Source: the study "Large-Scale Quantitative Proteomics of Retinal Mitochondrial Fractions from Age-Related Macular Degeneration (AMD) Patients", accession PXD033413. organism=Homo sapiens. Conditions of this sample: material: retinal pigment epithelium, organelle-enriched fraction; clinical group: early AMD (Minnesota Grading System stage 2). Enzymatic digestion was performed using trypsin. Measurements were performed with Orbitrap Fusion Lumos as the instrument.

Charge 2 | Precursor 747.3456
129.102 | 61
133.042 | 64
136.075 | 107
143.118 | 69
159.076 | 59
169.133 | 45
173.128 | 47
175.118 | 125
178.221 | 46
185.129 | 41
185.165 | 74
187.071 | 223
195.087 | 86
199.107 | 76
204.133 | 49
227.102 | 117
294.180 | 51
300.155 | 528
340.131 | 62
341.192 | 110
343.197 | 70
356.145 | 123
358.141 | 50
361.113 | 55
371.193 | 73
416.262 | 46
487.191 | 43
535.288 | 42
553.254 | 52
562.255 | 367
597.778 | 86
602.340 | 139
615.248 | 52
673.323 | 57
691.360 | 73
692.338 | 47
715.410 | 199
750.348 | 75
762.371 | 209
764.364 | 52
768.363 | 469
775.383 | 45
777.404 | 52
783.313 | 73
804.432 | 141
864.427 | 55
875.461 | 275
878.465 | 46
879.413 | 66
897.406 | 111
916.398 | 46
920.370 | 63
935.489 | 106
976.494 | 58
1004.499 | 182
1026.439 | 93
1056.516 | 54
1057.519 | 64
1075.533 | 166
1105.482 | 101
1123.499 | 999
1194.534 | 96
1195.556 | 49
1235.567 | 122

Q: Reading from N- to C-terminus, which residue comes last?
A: The residue is lysine (K).

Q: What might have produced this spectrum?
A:
#1 GELAPEEPSQDHGK	0.99

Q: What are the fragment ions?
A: 129.102 = y(1)-H2O, 159.076 = a(2), 185.129 = LA internal, 187.071 = b(2), 195.087 = HG internal, 199.107 = PE-CO internal, 204.133 = y(2), 227.102 = PE internal, 300.155 = b(3), 341.192 = y(3), 343.197 = a(4), 356.145 = PEE internal, 371.193 = b(4), 553.254 = y(10)-H2O^2+, 562.255 = y(10)^2+, 597.778 = y(11)^2+, 750.348 = y(7)-H2O, 768.363 = y(7), 897.406 = y(8), 1026.439 = y(9), 1105.482 = y(10)-H2O, 1123.499 = y(10), 1194.534 = y(11)